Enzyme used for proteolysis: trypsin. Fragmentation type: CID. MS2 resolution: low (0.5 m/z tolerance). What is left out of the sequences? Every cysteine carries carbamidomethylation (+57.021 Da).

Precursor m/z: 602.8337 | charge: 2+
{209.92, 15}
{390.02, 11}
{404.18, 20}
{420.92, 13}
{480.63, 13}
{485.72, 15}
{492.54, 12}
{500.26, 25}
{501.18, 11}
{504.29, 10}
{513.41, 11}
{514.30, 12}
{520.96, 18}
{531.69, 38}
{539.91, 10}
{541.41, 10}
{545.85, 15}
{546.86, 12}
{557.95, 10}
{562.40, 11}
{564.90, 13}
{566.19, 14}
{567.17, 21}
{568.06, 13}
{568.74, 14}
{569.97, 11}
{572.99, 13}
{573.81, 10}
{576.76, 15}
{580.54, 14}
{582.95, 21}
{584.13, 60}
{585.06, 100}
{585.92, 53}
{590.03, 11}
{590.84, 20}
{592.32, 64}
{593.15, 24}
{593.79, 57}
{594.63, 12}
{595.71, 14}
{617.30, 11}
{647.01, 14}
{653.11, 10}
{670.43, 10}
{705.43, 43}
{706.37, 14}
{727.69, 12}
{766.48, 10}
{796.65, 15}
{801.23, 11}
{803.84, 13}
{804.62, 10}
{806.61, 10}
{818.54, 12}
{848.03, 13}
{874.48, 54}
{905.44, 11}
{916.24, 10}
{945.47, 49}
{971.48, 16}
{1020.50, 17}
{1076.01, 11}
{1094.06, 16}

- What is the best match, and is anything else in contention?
  1) ALDSLLGMVASK (prob. 99%)

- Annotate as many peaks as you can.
  y4 404.18; b5 500.26; b5 isotope 501.18; y6 592.32; y6 isotope 593.15; precursor-H2O 2+ 593.79; b7 670.43; y7 705.43; y7 isotope 706.37; y8 818.54; y9 905.44; b10 971.48; y10 1020.50